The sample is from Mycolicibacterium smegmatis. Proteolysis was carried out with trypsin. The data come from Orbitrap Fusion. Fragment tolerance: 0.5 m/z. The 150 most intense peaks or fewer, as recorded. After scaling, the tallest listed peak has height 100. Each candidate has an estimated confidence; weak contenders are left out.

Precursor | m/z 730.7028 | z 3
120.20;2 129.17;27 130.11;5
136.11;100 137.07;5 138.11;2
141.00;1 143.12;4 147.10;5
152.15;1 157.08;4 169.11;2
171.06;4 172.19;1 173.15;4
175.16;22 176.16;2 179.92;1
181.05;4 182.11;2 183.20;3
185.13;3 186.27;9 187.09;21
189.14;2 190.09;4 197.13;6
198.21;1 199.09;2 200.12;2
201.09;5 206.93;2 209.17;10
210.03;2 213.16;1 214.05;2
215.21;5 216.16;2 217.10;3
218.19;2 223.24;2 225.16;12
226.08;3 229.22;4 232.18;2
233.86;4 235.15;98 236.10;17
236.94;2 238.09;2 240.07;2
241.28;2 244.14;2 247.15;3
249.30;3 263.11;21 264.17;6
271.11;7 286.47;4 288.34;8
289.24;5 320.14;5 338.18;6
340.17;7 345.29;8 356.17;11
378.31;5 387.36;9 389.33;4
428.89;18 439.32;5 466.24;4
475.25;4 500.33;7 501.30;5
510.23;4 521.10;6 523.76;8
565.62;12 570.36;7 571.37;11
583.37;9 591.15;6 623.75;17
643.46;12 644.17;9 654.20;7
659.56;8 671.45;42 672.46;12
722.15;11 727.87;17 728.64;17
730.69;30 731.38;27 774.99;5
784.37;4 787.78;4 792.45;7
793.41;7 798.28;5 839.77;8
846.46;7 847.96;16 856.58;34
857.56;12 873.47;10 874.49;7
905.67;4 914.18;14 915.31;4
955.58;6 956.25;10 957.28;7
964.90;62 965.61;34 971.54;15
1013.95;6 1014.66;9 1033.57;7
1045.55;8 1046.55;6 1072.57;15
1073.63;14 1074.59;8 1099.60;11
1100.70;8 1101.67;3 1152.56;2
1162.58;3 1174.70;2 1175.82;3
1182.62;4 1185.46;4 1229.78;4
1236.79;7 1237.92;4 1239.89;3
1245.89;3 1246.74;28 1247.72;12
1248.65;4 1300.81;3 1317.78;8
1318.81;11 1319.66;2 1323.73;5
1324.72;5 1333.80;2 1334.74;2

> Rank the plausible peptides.
YVTDQEHAFQDGKGNLVIR, probability 99%

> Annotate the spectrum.
136.11 immonium Y; 175.16 y1; 235.15 a2; 263.11 b2; 288.34 y2; 387.36 y3; 428.89 y8^2; 500.33 y4; 571.37 y15^3; 623.75 y11^2; 643.46 y17^3; 671.45 y6; 672.46 y6 13C; 727.87 y13^2; 792.45 y14^2; 856.58 y8; 857.56 y8 13C; 873.47 b7; 914.18 y16^2; 964.90 y17^2; 971.54 y9; 1099.60 y10; 1100.70 y10 13C; 1246.74 y11; 1247.72 y11 13C; 1317.78 y12

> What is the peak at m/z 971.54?
The ion observed at m/z 971.54 is y9. It represents the last 9 residues (DGKGNLVIR), charge 1+.

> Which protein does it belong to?
GH16 domain-containing protein (MSMEI_0629, I7F688), residues 93 to 111 (other genes whose proteins hold it: 1).

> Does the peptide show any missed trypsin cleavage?
The enzyme failed to cut after K13, giving a count of 1.